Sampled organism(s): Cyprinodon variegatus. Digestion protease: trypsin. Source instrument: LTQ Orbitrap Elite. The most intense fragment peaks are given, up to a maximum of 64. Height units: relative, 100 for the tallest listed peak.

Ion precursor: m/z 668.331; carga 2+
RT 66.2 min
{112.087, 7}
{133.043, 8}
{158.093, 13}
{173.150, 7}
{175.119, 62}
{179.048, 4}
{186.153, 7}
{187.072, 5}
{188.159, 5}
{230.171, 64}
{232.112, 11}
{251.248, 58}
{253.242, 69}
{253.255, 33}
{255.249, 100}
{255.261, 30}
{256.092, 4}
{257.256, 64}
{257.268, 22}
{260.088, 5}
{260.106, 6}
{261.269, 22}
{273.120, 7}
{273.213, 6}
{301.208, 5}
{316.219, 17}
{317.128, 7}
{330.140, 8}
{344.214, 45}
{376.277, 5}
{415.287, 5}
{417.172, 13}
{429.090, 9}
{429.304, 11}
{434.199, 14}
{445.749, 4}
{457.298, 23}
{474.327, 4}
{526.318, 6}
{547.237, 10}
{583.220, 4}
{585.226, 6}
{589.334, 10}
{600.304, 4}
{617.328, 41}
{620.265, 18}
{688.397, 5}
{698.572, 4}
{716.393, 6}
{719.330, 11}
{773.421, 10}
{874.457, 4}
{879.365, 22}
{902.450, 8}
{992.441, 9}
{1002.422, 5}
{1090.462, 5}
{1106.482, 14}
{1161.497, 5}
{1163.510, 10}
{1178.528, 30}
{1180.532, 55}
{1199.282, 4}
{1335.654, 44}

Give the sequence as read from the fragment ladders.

Given a precursor m/z of 668.331 and a charge of 2+, the neutral mass equals 1334.647 Da.

y ladder (C-terminus first), start = water + proton (19.018):
y1 175.119: +156.101 = R
y ion 434.199: +259.080 = perhaps C(+57.02) + V, or M + Q (order unknown)
y ion 620.265: +186.066 = perhaps W, or A + D, or E + G (order unknown)
y ion 719.330: +99.065 = V
y ion 879.365: +160.035 = C(+57.02)
y ion 992.441: +113.076 = L/I
From the last y ion to the whole peptide (MH+): 343.21 = N with the terminal +229.16

b ions: N-terminus first, starting mass one proton (1.007):
b1 344.214: +343.207 = N with the terminal +229.16
b2 457.298: +113.084 = L/I
b3 617.328: +160.030 = C(+57.02)
b4 716.393: +99.065 = V
b5 773.421: +57.028 = G
b6 902.450: +129.029 = E

The steps fix [TMT6plex]-NLC[Carbamidomethyl]VGE<259.080>R, where a mass stands for residues that they leave open. I and L are not distinguished.

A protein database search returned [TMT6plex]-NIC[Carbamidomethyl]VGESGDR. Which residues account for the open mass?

SGD accounts for the 259.080 gap (calc. 259.080).
Total: 1334.645 Da calculated, 1334.647 Da from the precursor.

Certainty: 0.99
Matched peaks: 112.087 [imm(R-17)], 133.043 [imm(C(cam))], 158.093 [y1-17], 175.119 [y1], 230.171 [cleaved tag], 260.088 [int. SGD], 273.120 [y2-17], 316.219 [a1], 317.128 [int. C[Carbamidomethyl]VG], 330.140 [y3-17], 344.214 [b1], 417.172 [y4-17], 429.304 [a2], 434.199 [y4], 457.298 [b2], 589.334 [a3], 600.304 [b3-17], 617.328 [b3], 620.265 [y6], 688.397 [a4], 716.393 [b4], 719.330 [y7], 773.421 [b5], 879.365 [y8], 902.450 [b6], 992.441 [y9], 1335.654 [precursor]